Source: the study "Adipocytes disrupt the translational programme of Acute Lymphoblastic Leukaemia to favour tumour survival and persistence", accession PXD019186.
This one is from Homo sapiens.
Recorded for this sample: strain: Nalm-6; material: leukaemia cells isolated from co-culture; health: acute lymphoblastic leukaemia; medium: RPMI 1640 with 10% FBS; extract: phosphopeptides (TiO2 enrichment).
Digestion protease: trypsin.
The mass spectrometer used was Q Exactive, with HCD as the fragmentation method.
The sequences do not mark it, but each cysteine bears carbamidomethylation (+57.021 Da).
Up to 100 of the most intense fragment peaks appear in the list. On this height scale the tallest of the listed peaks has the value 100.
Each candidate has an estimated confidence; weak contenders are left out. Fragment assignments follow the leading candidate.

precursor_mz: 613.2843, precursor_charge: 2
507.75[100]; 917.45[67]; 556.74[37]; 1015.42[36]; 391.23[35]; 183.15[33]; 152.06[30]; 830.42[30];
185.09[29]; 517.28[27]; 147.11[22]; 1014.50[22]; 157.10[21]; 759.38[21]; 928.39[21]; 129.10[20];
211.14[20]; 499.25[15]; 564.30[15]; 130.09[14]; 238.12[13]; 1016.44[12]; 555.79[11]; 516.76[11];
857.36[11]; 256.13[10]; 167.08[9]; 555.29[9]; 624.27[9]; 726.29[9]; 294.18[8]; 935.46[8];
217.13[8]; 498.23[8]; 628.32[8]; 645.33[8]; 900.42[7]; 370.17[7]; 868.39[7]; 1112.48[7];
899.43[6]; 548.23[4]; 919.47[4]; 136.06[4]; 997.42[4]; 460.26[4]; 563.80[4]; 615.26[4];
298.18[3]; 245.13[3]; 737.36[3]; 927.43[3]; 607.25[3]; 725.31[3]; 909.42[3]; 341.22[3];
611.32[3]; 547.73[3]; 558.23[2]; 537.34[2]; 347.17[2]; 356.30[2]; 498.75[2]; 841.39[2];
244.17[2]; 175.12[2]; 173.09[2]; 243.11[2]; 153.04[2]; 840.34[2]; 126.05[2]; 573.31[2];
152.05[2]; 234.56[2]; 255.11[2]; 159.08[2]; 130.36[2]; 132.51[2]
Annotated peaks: 507.75 y10-H3PO4^2 | 917.45 y9-H3PO4 | 556.74 y10^2 | 1015.42 y9 | 391.23 y3 | 183.15 a2 | 830.42 y8-H3PO4 | 185.09 PS internal | 517.28 y5-H3PO4 | 147.11 y1 | 1014.50 y10-H3PO4 | 157.10 PS-CO internal | 759.38 y7-H3PO4 | 928.39 y8 | 129.10 y1-H2O | 211.14 b2 | 564.30 parent-H3PO4^2 | 130.09 y1-NH3 | 238.12 PSA-H2O internal | 857.36 y7 | 256.13 PSA internal | 167.08 PS-H2O internal | 726.29 y6-NH3 | 294.18 y2 | 217.13 PF-CO internal | 498.23 PSANQ internal | 645.33 y6-H3PO4 | 370.17 PSAN internal | 1112.48 y10 | 548.23 y10-NH3^2 | 997.42 y9-H2O | 460.26 y4-H3PO4 | 615.26 y5 | 298.18 b3 | 245.13 PF internal | 737.36 b8-H3PO4 | 725.31 y6-H2O | 611.32 b6 | 547.73 y10-H2O^2 | 558.23 y4 | 243.11 NQ internal | 840.34 y7-NH3 | 159.08 SA internal
Call: LPSANQGS(+79.97)PFK
Reliability: 0.99
Molecular formula: C51H81N14O19P; Mass error: +0.0 ppm; Backbone bonds with an ion: 9 of 10; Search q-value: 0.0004